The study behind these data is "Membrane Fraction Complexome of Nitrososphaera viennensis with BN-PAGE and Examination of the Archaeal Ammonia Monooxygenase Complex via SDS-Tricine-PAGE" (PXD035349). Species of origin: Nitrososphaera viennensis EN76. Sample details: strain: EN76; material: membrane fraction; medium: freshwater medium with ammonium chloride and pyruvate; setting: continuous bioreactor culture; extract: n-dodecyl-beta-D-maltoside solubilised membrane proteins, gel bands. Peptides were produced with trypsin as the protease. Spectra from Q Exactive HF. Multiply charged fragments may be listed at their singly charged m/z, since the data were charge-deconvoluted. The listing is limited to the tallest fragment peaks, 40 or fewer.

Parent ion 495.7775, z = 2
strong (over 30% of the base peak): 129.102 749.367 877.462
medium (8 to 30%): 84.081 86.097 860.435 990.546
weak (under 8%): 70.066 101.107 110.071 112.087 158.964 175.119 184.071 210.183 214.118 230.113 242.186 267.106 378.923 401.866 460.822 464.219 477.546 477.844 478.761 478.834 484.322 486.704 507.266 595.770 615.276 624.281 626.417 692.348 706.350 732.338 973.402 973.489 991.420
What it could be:
  IKGGQNFAR	99%
Mods: none | Elemental formula: C43H71N15O12 | Monoisotopic mass: 989.5407 Da | Error: -0.2 ppm | Bonds covered: 5 of 8 | Observed mass: 989.540 Da | Order not fixed by the main ion series: G4-Q5, N6-A8
Assigned peaks: 175.119 (y1) | 507.266 (y4) | 692.348 (y6) | 749.367 (y7) | 877.462 (y8) | 242.186 (b2) | 732.338 (y7-NH3) | 860.435 (y8-NH3) | 990.546 (parent) | 84.081 (imm K-NH3) | 86.097 (imm L/I) | 101.107 (imm K) | 112.087 (imm R-NH3)